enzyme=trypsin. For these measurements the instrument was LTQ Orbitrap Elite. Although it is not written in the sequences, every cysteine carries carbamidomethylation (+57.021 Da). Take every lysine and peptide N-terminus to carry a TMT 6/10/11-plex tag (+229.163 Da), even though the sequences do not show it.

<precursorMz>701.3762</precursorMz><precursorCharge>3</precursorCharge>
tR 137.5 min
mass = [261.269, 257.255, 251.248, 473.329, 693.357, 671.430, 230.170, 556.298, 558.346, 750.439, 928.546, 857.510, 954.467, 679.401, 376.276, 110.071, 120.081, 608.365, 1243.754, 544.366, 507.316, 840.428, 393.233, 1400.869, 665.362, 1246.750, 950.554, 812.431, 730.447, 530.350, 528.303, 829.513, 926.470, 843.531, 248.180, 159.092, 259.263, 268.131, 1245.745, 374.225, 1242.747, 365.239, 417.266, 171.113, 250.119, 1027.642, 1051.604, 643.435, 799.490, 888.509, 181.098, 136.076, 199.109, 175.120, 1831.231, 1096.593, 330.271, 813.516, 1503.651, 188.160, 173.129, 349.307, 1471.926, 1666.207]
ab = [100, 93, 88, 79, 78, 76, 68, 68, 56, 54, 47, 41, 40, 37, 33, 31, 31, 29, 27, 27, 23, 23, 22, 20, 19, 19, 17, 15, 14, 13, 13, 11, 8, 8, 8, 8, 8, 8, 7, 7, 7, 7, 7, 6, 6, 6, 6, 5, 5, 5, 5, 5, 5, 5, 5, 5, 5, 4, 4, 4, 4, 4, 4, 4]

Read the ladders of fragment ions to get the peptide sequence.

Taking the precursor at m/z 701.3762 with its charge of 3+, we get a neutral mass of 2101.107 Da.

y series | from C-terminus | start H2O + H+ (19.018):
y1 376.276: +357.258 = K(+229.16)
y2 507.316: +131.040 = M
y3 608.365: +101.049 = T
y4 679.401: +71.036 = A
y5 750.439: +71.038 = A
y7 950.554: +200.115 = maybe L/I + S, or T + V; order not shown
y8 1051.604: +101.050 = T
End of the y ladder to MH+: 1050.51 = an unresolved gap

b series, read from the N-terminus, starting from a proton (1.007):
b1 393.233: +392.226 = Y with the terminal +229.16
b2 556.298: +163.065 = Y
b3 693.357: +137.059 = H
b4 840.428: +147.071 = F
b5 954.467: +114.039 = N

Between the cleavages of b 954.467 and y 1051.604, by the precursor mass: 97.05 = P

Sequence with mass gaps: YYHFNPT<gap 200.115>AATMK.

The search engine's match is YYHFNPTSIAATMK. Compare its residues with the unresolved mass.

The gap of 200.115 is SI, calculated 200.116.
The whole peptide comes to 2101.107 Da, against 2101.107 measured.

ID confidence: 99%
Peaks accounted for: imm H (110.071), imm F (120.081), imm Y (136.076), tag ion (230.170), a1 (365.239), y1 (376.276), b1 (393.233), y2 (507.316), a2 (528.303), b2 (556.298), y3 (608.365), a3 (665.362), y4 (679.401), b3 (693.357), y5 (750.439), a4 (812.431), b4 (840.428), a5 (926.470), y7 (950.554), b5 (954.467), y8 (1051.604)